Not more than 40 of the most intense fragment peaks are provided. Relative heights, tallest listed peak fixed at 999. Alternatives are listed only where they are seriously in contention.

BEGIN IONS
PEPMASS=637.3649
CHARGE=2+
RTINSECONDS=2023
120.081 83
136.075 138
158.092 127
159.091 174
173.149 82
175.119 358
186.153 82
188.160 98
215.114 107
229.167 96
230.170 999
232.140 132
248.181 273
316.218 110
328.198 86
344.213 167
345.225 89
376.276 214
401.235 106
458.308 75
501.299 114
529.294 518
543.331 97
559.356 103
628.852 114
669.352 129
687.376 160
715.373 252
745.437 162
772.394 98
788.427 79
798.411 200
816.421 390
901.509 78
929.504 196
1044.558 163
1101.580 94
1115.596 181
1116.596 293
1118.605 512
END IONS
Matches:
1. (+229.16)-NGQWTLIGR (prob. 0.99)
Chemical formula: C54[13C]4H93N16[15N]O15
Monoisotopic mass: 1272.7142 Da
Error: +0.9 ppm
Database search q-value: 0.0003
Organism: Rattus norvegicus
Precursor neutral mass: 1272.715 Da
Order not fixed by the main ion series: none
Peak identities:
y1	175.119
y2	232.140
y3	345.225
y4	458.308
y5	559.356
y6	745.437
b1	344.213
b2	401.235
b3	529.294
b4	715.373
b5	816.421
b6	929.504
y1-NH3	158.092
y2-NH3	215.114
y3-NH3	328.198
b5-H2O	798.411
a1	316.218
a3	501.299
a4	687.376
a5	788.427
a6	901.509
precursor-NH3^2	628.852
imm(W)	159.091
intact tag	230.170

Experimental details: The sample material stems from Rattus norvegicus. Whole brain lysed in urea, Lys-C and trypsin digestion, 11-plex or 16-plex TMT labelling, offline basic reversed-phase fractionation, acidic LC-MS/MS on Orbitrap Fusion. Cleaved with trypsin. Fragmentation by HCD; spectra measured on Orbitrap Fusion.